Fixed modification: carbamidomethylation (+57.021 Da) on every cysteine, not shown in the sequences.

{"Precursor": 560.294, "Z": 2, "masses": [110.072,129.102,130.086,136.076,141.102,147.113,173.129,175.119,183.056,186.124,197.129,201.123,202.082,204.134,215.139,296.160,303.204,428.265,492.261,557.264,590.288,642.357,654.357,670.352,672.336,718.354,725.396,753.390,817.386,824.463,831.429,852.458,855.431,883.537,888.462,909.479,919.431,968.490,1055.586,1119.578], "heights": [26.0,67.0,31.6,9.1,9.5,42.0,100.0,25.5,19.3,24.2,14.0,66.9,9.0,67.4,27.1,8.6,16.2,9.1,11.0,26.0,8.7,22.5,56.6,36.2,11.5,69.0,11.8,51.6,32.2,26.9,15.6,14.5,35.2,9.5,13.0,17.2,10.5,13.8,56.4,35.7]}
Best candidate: GDRVEIM[Oxidation]VGK, confident, 99%
Calculated mass: 1118.5754 Da
Explained intensity: 43%
Bond coverage: 5 of 9
Marked peaks: 147.113 y1; 204.134 y2; 303.204 y3; 557.264 b5; 670.352 b6; 817.386 b7; 129.102 y1-H2O; 130.086 y1-NH3; 186.124 y2-H2O; 883.537 y8-CH4SO; 753.390 b7-CH4SO; 852.458 b8-CH4SO; 909.479 b9-CH4SO; 642.357 a6; 1119.578 prec

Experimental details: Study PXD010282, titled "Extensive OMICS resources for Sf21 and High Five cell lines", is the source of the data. Species listed for the study: Spodoptera frugiperda and Trichoplusia ni. Enzymatic digestion was performed using trypsin. Fragments with a clear isotope pattern were recalculated as singly charged ions.